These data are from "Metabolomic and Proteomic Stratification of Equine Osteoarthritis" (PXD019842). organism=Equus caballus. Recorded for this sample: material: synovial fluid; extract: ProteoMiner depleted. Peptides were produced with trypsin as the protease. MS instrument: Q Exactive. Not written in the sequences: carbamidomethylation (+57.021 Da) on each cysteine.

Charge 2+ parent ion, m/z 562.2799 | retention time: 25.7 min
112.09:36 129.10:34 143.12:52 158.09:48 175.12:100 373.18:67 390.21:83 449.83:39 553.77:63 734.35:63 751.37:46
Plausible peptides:
* RTDFVDQSR | probable
Modified residues: none | Elemental formula: C46H74N16O17 | Intensity explained: 80% | Bonds covered: 3 of 8 | Protein: Sushi, nidogen and EGF-like domain-containing protein 1 (SNED1, F6RXB8) | Observed mass: 1122.545 Da | Residues the ladder does not order: R1-D3, F4-D6, Q7-S8
Explained peaks: 112.09: immonium R-NH3; 158.09: y1-NH3; 175.12: y1; 373.18: b3; 390.21: y3; 553.77: prec-NH3++; 734.35: b6; 751.37: y6